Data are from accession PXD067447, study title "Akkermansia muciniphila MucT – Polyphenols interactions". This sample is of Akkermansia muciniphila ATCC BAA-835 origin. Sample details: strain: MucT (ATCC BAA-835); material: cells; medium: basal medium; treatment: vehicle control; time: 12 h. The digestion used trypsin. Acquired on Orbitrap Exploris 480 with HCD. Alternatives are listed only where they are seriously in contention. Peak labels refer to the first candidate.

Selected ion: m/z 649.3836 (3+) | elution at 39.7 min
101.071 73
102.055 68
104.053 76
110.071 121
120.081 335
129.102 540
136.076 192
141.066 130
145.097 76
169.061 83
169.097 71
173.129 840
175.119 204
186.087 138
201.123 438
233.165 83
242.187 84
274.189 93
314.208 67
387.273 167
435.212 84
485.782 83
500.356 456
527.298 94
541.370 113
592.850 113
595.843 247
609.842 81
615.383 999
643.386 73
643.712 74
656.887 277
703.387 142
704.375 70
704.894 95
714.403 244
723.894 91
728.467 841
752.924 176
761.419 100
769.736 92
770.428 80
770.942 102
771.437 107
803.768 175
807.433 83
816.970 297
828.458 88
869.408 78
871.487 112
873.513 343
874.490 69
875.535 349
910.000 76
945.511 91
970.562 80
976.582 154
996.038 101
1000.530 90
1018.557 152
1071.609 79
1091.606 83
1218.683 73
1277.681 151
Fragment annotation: 102.06 -> imm E, 120.08 -> imm F, 173.13 -> a2, 175.12 -> y1, 201.12 -> b2, 242.19 -> internal LK, 274.19 -> y2, 314.21 -> b3, 387.27 -> y3, 485.78 -> b9^2+, 500.36 -> y4, 527.30 -> b10-H2O^2+, 541.37 -> b5, 609.84 -> b11^2+, 615.38 -> y5, 643.39 -> p-H2O^3+, 643.71 -> p-NH3^3+, 703.39 -> y12^2+, 723.89 -> b13^2+, 728.47 -> y6, 752.92 -> y13^2+, 771.44 -> b14-H2O^2+, 816.97 -> y14^2+, 828.46 -> b15-NH3^2+, 873.51 -> y15^2+, 875.54 -> y7, 970.56 -> b9, 976.58 -> y8, 1071.61 -> b10, 1091.61 -> y9, 1218.68 -> b11, 1277.68 -> y11
Leading candidate: SLLKVKGEDTFLDLIVR
Chance of being right: 99%
Could also be: -
Modified residues: none; Calculated monoisotopic mass: 1945.1248 Da; Explained intensity: 64%; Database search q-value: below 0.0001; Measured neutral mass: 1945.129 Da